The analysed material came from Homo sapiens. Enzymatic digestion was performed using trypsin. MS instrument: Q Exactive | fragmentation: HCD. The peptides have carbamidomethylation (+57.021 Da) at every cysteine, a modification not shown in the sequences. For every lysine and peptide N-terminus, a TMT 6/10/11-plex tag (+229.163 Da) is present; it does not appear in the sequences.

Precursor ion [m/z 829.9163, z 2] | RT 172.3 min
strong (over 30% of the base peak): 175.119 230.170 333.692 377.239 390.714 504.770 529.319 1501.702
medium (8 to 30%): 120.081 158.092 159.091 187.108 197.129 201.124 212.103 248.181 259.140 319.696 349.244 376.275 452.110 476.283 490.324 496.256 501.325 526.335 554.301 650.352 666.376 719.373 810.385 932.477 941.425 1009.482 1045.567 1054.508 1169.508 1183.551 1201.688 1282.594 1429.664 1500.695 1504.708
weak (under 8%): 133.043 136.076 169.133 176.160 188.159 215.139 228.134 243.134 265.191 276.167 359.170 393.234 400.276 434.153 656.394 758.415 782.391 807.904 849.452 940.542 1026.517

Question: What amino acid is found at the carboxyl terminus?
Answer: Arginine, written R.

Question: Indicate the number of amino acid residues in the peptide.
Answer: Residue count: 11.

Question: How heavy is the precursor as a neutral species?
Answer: With 1.00728 as the proton mass, (m/z − 1.00728) × 2 = 1657.818 Da.

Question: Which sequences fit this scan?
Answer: FLCCMLETVTR [99%]

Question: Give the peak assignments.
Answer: 120.081 -> imm F | 133.043 -> imm C(cam) | 158.092 -> y1-NH3 | 175.119 -> y1 | 230.170 -> whole tag | 259.140 -> y2-NH3 | 276.167 -> y2 | 349.244 -> a1 | 377.239 -> b1 | 434.153 -> internal LCC | 452.110 -> internal CCM | 476.283 -> y4 | 490.324 -> b2 | 650.352 -> b3 | 782.391 -> a4 | 810.385 -> b4 | 849.452 -> y7 | 941.425 -> b5 | 1009.482 -> y8 | 1026.517 -> a6 | 1054.508 -> b6 | 1169.508 -> y9 | 1183.551 -> b7 | 1282.594 -> y10